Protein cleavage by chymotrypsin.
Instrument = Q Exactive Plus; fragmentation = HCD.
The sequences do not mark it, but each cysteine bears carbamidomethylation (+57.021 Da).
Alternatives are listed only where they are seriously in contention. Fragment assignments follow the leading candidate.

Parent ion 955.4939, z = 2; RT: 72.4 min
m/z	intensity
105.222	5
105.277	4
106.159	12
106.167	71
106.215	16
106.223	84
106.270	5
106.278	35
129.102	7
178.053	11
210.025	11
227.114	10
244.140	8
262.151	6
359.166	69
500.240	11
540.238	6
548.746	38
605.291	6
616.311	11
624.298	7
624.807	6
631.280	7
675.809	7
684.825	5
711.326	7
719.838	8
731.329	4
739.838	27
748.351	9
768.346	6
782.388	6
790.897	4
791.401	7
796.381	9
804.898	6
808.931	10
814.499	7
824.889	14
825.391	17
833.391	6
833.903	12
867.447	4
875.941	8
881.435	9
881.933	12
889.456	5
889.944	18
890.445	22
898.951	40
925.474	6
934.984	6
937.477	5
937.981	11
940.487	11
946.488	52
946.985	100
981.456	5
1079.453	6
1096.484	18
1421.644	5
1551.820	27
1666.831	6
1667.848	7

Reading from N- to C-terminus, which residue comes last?
That is leucine or isoleucine (L/I).

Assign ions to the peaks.
814.499: y9, 1551.820: y16, 1666.831: y17, 244.140: b2, 359.166: b3, 631.280: b6, 768.346: b7, 981.456: b9, 1096.484: b10, 548.746: b10++, 605.291: b11++, 719.838: b14++, 748.351: b15++, 804.898: b16++, 889.944: b18++, 227.114: b2-NH3, 1079.453: b10-NH3, 540.238: b10-NH3++, 675.809: b13-NH3++, 1421.644: b14-NH3, 711.326: b14-NH3++, 739.838: b15-NH3++, 796.381: b16-NH3++, 824.889: b17-NH3++, 881.435: b18-NH3++, 946.488: p-H2O++, 946.985: p-NH3++, 825.391: b17-NH3++ 13C, 881.933: b18-NH3++ 13C, 890.445: b18++ 13C, 1667.848: y17 13C

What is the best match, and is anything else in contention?
SRDSQGHGRDLSAAGIGLL (99%)

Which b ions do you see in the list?
b2, b3, b6, b7, b9, b10, b11, b14, b15, b16 and b18.